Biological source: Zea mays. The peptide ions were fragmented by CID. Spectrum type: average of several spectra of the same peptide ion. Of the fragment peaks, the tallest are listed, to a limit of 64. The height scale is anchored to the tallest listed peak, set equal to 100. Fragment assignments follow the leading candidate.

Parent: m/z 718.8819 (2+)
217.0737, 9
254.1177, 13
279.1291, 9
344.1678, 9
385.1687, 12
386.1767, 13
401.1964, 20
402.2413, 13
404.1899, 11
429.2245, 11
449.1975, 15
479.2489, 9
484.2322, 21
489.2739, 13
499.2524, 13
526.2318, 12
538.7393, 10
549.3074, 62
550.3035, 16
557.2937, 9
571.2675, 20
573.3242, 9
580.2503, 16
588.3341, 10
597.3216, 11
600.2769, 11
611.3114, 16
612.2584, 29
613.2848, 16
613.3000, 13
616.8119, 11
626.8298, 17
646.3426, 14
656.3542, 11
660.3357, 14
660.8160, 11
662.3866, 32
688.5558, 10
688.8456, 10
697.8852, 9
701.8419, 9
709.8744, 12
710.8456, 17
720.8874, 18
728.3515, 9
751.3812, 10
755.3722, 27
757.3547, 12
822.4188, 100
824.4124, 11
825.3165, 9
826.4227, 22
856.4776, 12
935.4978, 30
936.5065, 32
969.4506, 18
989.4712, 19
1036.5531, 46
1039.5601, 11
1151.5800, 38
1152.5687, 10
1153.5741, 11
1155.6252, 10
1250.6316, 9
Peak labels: y3 at 402.24; y4 at 549.31; y5 at 662.39; y6 at 822.42; y7 at 935.50; y8 at 1036.55; y9 at 1151.58; y10 at 1250.63; b4 at 401.20; y10-H2O 2+ at 616.81; y11-H2O 2+ at 660.34; y11-NH3 2+ at 660.82; b5-H2O at 484.23; b6-H2O at 597.32; b7-H2O at 757.35; prec-H2O 2+ at 709.87; int. VDTL at 429.22; y4 isotope at 550.30; y7 isotope at 936.51; y9 isotope at 1152.57; y9 2nd isotope at 1153.57
Candidate sequences:
1. VSVDTLC[+57.0215]IFQVR (high, 99%)
Chemical formula: C63H105N17O19S | Calculated monoisotopic mass: 1435.7493 Da | Cleavages seen: 8 of 11 | Order not fixed by the main ion series: V1-S2, Q10-R12